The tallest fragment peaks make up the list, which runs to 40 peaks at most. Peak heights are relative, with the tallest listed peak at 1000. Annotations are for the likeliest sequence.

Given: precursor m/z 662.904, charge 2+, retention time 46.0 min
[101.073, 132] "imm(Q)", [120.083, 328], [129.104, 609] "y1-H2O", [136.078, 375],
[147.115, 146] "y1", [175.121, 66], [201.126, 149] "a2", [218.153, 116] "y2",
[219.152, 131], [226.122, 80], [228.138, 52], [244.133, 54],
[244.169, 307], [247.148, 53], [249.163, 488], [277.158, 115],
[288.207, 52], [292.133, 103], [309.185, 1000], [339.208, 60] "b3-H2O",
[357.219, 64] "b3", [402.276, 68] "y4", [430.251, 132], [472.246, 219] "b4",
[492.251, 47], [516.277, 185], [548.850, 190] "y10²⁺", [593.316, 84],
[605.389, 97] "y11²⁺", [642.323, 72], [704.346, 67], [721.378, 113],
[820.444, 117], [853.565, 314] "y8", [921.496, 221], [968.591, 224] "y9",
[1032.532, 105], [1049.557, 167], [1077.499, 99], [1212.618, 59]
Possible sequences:
1. DLKDPQIIAIAK: near certain, 99%
Elemental formula: C60H105N15O18 | Calculated mass: 1323.7762 Da | Matched intensity: 34% | Bonds covered: 7 of 11 | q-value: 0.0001 | Taxon: Carnobacterium divergens | Order taken from the database: P5-I8, A9-I10
Another precursor seems to contribute: LYQTVQYWPK, charge 2, m/z 663.36; its peaks: y2 at 244.169, b2 at 277.158, y3 at 430.251, y4 at 593.316, y5 at 721.378, y6 at 820.444, y7 at 921.496, y8 at 1049.557, y9 at 1212.618

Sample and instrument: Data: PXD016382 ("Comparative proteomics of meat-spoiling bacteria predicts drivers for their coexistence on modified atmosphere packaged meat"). Cells lysed in 8 M urea by bead beating, reduced (DTT), alkylated (chloroacetamide), trypsin digested, desalted; nanoLC C18 50 min gradient on Q Exactive HF-X, DDA, HCD, positive mode, label-free quantification. Recorded for this sample: material: bacterial cells; medium: meat simulation medium; time: exponential growth phase. Peptides were generated by digestion with trypsin. Measured on Q Exactive HF-X (HCD).